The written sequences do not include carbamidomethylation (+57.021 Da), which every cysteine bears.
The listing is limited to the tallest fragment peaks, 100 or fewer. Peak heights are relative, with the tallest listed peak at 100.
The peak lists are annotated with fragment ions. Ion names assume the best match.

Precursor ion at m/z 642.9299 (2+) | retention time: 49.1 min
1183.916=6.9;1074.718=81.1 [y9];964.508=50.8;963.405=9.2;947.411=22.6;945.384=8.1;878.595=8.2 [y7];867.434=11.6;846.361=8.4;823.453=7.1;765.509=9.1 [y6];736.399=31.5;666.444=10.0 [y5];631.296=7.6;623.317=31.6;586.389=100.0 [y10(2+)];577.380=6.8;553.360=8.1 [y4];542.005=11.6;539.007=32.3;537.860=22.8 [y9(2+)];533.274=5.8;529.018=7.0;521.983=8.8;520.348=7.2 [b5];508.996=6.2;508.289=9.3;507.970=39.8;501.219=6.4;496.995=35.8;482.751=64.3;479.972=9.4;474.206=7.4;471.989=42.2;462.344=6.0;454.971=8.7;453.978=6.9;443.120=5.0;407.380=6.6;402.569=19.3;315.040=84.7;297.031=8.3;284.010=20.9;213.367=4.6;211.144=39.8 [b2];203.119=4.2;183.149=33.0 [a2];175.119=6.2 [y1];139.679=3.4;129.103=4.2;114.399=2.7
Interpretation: LPPVLVLHLKR (95%)
Modifications: none | Chemical formula: C62H109N17O12 | Precursor mass error: +0.8 ppm | Matched intensity: 33%

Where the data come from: The material is from Homo sapiens. Protein digestion was performed with trypsin. These are HCD spectra.